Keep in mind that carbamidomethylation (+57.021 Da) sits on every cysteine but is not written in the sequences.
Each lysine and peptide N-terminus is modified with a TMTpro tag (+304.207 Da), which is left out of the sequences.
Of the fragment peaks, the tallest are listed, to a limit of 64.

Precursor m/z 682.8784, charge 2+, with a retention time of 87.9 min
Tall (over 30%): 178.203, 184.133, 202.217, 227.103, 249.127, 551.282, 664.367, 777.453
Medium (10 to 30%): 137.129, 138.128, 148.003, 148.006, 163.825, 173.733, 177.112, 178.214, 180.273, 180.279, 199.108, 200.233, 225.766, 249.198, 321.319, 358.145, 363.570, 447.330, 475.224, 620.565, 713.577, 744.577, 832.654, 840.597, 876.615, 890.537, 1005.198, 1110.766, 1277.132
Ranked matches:
- DMIILPEMV 98%
Molecular formula: C55[13C]7H106N10[15N]2O17S2
Monoisotopic mass: 1363.7416 Da
Explained intensity: 38%
Source protein: Small ribosomal subunit protein uS19 (Rps15, P62843)
Protein positions: 82-90
Protein's organism: Mus musculus
Measured neutral mass: 1363.742 Da
Order not shown by the fragments: D1-M2, P6-E7, M8-V9
Fragment annotation:
249.127: y_2
358.145: internal PEM
475.224: y_4
551.282: b_2
664.367: b_3
777.453: b_4
890.537: b_5

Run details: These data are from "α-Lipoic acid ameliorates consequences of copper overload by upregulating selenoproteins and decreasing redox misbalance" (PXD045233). Source species: Mus musculus. The study tests whether alpha-lipoic acid (LA) mitigates copper overload in mouse 3T3-L1 preadipocytes lacking the copper transporter Atp7a, comparing it with the copper chelator bathocuproinedisulfonate (BCS). Wild type and Atp7a knockout cells were treated with or without LA or BCS for 10 days, and their proteomes were compared by TMT-labelled and DIA proteomics. Enzymatic digestion was performed using trypsin. Spectra were acquired by HCD fragmentation.